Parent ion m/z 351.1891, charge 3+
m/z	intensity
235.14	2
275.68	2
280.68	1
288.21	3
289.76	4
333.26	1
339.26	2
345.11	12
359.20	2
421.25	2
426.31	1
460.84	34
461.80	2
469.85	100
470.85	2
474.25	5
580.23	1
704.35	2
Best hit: IPHTEDAIR - 99%
PTMs: none
Monoisotopic mass: 1050.5458 Da
Error: -0.3 ppm
Matched intensity: 92%
Backbone bonds with an ion: 6 of 8
Source protein: folate gamma-glutamyl hydrolase (KIW84_056597, A0A9D4X0Z7)
Protein positions: 275-283
Organism: Pisum sativum
Residues the ladder does not order: T4-E5, I8-R9
Fragment matches:
ion	m/z
y2	288.21
y3	359.20
y4	474.25
y6	704.35
y7^2	421.25
y8^2	469.85
b5^2	289.76
y8-18^2	460.84
precursor-18^3	345.11

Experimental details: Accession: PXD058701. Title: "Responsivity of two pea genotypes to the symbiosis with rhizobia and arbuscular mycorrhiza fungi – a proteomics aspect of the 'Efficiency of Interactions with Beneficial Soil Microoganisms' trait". This sample is of Lathyrus oleraceus origin. Cleavage enzyme: trypsin. Instrument used: LTQ Orbitrap. Fragmentation used: CID. Fragment masses are of low resolution, good to about 0.5 m/z.